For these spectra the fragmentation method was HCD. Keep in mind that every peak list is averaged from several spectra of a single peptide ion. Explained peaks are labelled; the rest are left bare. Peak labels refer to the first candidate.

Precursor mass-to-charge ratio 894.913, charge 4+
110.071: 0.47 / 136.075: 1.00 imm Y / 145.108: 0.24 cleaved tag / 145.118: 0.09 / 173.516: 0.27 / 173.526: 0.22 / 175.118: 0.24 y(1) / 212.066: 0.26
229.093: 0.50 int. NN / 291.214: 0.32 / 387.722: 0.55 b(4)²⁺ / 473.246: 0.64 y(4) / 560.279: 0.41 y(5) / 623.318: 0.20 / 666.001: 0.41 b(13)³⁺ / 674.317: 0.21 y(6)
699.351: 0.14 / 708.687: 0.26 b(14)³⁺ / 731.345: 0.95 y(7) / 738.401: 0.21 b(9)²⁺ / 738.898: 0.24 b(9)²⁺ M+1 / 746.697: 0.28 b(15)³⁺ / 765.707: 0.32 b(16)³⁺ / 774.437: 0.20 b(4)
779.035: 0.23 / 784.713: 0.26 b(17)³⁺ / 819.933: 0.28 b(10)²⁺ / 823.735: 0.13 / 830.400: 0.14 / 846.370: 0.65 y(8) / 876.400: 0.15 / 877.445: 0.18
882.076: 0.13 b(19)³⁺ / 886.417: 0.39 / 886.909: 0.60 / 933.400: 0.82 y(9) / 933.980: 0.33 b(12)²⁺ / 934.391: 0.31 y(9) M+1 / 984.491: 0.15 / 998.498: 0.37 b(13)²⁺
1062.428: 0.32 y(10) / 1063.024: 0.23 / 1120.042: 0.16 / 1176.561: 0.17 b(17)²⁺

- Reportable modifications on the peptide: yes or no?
  Yes. To be listed: an iTRAQ 4-plex tag on the N-terminus, an iTRAQ 4-plex tag on K1 and an iTRAQ 4-plex tag on K9.

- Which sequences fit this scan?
  1) [iTRAQ4plex]-K[iTRAQ4plex]NQDNNSNK[iTRAQ4plex]YNNEQNGGYESDGNSPNSR: near certain, 99%

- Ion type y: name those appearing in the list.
  y1, y4, y5, y6, y7, y8, y9 and y10.

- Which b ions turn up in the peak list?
  b4, b9, b10, b12, b13, b14, b15, b16, b17 and b19.

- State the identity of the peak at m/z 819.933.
  What appears at m/z 819.933 is b(10)²⁺, namely the first 10 residues (KNQDNNSNKY), charge 2+.